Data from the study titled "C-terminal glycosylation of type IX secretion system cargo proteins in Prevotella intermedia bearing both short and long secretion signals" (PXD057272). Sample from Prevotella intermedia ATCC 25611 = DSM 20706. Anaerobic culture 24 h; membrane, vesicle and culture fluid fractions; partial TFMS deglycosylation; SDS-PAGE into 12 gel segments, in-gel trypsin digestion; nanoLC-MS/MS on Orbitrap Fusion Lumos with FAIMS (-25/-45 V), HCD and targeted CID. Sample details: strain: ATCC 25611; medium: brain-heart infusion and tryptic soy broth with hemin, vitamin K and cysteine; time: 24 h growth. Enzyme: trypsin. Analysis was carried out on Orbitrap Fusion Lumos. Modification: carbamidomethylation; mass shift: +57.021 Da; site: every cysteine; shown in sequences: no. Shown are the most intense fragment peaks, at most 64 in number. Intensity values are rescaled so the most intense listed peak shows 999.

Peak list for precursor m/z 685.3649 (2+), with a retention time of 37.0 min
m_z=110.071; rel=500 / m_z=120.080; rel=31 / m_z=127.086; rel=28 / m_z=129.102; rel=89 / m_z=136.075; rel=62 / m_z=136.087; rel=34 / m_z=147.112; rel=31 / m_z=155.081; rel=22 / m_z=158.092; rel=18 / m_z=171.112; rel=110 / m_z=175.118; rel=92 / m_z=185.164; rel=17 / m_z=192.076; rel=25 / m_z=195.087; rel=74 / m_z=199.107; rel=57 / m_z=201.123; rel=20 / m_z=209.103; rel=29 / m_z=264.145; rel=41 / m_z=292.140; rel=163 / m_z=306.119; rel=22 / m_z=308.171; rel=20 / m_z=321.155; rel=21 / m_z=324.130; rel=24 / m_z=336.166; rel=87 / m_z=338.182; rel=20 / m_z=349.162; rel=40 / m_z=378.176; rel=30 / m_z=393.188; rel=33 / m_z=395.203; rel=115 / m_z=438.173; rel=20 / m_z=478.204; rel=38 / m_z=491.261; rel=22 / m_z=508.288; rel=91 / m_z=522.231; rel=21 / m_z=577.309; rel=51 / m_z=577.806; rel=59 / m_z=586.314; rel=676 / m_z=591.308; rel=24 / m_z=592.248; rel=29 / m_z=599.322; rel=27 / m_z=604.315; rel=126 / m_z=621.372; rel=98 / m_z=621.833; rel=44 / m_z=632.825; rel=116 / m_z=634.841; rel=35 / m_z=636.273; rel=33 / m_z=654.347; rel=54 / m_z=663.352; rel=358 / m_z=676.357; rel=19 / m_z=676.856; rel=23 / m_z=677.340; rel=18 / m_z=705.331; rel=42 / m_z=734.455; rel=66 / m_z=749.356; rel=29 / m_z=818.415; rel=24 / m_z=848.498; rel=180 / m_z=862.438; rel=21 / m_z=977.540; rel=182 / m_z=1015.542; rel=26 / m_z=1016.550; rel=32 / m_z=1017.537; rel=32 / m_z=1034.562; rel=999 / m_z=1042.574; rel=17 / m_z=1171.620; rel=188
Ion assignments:
1034.562	y9
586.314	y10++
110.071	imm. H
1171.620	y10
977.540	y8
848.498	y7
395.203	y3
171.112	a2
621.372	y5
175.118	y1
508.288	y4
336.166	b3
195.087	HG internal
734.455	y6
136.075	imm. Y
577.806	y10-NH3++
199.107	b2
577.309	y10-H2O++
621.833	y11++
393.188	b4
636.273	b6
1017.537	y9-NH3
1016.550	y9-H2O
378.176	y3-NH3
749.356	b7
209.103	AH internal
324.130	HGE internal
676.856	prec-NH3++
491.261	y4-NH3
306.119	HGE-H2O internal
522.231	b5
321.155	y2-NH3
862.438	b8
308.171	a3
438.173	HGEN internal
338.182	y2
676.357	prec-H2O++
158.092	y1-NH3
Match: [Delta:H(2)C(2)]-TAHGENLLLGYR
Probability: 0.80
Competing matches: none found
Observed mass: 1368.715 Da